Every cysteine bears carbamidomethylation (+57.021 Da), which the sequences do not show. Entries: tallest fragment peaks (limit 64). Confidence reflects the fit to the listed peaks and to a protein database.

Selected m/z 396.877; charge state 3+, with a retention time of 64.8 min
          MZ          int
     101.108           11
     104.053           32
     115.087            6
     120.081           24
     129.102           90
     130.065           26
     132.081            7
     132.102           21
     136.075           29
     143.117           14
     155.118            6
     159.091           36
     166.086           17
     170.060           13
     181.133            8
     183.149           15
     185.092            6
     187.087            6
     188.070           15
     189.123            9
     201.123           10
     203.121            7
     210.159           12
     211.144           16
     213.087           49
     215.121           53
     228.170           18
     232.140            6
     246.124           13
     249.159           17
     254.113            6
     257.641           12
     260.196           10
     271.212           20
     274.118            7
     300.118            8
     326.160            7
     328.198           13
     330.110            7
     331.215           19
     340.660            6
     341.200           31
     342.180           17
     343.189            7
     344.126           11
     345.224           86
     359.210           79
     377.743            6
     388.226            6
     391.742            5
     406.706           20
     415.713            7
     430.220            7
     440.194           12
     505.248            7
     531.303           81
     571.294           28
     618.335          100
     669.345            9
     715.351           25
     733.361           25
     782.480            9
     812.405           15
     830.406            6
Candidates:
1) KVMPDSWRGL (99%)
Modified residues: none | Molecular formula: C53H85N15O14S | Calculated monoisotopic mass: 1187.6121 Da | Explained intensity: 62% | Cleavages seen: 8 of 9 | From protein: Phosphatidylserine lipase ABHD16A (ABHD16A, O95870) | Residues: 389-398 | Order taken from the database: K1-V2
Matched peaks: {"a1": 101.108, "Imm-M": 104.053, "y1": 132.102, "Imm-W": 159.091, "internal PD-CO": 185.092, "y2": 189.123, "b2-H2O": 210.159, "b2-NH3": 211.144, "internal PD": 213.087, "b2": 228.170, "internal SW-CO": 246.124, "y4-NH3++": 257.641, "internal SW": 274.118, "internal PDS": 300.118, "y3-NH3": 328.198, "a3": 331.215, "b3-H2O": 341.200, "internal WR": 343.189, "internal MPD": 344.126, "y3": 345.224, "b3": 359.210, "y7-H2O++": 406.706, "y7++": 415.713, "internal SWR": 430.220, "y4": 531.303, "b5": 571.294, "y5": 618.335, "y6-H2O": 715.351, "y6": 733.361, "y7-H2O": 812.405, "y7": 830.406}

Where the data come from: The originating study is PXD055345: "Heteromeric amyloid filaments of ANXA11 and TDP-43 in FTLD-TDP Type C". The sample analysed here came from Homo sapiens. Sample conditions: material: prefrontal cortex, sarkosyl-insoluble filament extract; clinical group: FTLD-TDP type C; extract: sarkosyl-insoluble, chymotrypsin digest; fraction: 1. The peptides come from proteins digested with chymotrypsin. Fragmentation: HCD; instrument: Q Exactive Plus.